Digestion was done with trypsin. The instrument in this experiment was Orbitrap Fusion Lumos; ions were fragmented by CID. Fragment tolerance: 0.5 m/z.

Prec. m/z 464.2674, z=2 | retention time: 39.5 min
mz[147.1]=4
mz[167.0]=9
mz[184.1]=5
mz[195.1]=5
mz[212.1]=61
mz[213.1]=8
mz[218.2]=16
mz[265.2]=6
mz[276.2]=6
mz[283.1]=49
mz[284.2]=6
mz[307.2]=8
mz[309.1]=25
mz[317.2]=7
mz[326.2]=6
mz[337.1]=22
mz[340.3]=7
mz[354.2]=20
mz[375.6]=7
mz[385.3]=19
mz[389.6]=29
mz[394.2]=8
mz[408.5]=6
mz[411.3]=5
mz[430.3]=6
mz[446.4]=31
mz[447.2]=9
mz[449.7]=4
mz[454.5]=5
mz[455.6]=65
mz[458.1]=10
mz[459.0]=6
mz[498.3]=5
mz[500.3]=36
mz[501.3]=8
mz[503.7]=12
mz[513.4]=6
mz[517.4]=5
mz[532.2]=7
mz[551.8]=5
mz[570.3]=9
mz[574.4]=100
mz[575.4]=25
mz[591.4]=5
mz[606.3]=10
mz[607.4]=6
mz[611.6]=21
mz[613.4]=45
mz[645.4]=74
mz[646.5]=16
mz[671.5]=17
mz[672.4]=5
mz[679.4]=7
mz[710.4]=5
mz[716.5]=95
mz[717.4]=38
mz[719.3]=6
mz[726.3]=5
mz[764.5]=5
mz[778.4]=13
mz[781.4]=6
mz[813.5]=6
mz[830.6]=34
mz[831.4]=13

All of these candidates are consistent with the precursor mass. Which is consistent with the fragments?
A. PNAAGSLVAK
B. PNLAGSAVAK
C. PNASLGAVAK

A
b and y ions matched in the spectrum: 17 for A, 10 for B and 11 for C.

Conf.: 99%
Peak labels: 147.1 -> y(1); 218.2 -> y(2); 317.2 -> y(3); 430.3 -> y(4); 517.4 -> y(5); 574.4 -> y(6); 645.4 -> y(7); 716.5 -> y(8); 830.6 -> y(9); 212.1 -> b(2); 283.1 -> b(3); 354.2 -> b(4); 411.3 -> b(5); 498.3 -> b(6); 710.4 -> b(8); 781.4 -> b(9); 813.5 -> y(9)-NH3; 195.1 -> b(2)-NH3; 265.2 -> b(3)-H2O; 337.1 -> b(4)-NH3; 394.2 -> b(5)-NH3; 764.5 -> b(9)-NH3; 184.1 -> a(2); 326.2 -> a(4); 455.6 -> p-H2O(2+); 575.4 -> y(6) M+1; 646.5 -> y(7) M+1; 717.4 -> y(8) M+1; 831.4 -> y(9) M+1